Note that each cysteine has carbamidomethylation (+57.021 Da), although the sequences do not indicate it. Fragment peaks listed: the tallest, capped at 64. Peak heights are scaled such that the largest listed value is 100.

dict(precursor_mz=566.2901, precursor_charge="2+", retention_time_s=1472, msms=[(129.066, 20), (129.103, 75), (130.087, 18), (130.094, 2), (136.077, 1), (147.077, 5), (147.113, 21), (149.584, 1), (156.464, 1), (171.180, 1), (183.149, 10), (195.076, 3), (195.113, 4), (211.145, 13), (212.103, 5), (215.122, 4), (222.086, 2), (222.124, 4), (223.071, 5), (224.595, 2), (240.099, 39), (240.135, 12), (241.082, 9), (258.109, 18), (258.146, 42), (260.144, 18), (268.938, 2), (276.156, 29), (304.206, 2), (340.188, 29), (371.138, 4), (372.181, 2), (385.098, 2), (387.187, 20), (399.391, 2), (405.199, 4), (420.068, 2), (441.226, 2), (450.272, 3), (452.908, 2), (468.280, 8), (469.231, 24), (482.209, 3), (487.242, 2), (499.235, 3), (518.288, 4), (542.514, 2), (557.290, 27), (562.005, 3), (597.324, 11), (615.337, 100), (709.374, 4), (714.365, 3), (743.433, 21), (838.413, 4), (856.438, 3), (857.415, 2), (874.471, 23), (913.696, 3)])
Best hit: EQMKPLEEK
Chance of being right: 99%
Formula: C48H82N12O17S | Monoisotopic mass: 1130.5642 Da | Bond coverage: 7 of 8 | Source protein: 26S proteasome regulatory subunit 4 (PSMC1, P62191) | Precursor neutral mass: 1130.566 Da | Order not shown by the fragments: E1-Q2
Fragment annotation: 129.103 -> y1-18, 130.087 -> y1-17, 147.113 -> y1, 183.149 -> int(PL-28), 211.145 -> int(PL), 240.099 -> b2-18, 241.082 -> b2-17, 258.109 -> b2, 258.146 -> y2-18, 260.144 -> int(MK), 276.156 -> y2, 340.188 -> int(PLE), 371.138 -> b3-18, 372.181 -> int(LEE), 387.187 -> y3-18, 405.199 -> y3, 468.280 -> int(KPLE), 469.231 -> int(PLEE), 499.235 -> b4-18, 518.288 -> y4, 557.290 -> p-18^2+, 597.324 -> y5-18, 615.337 -> y5, 709.374 -> b6-18, 743.433 -> y6, 838.413 -> b7-18, 874.471 -> y7

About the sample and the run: The biological source of the sample is Homo sapiens. Tandem mass spectra were obtained by HCD.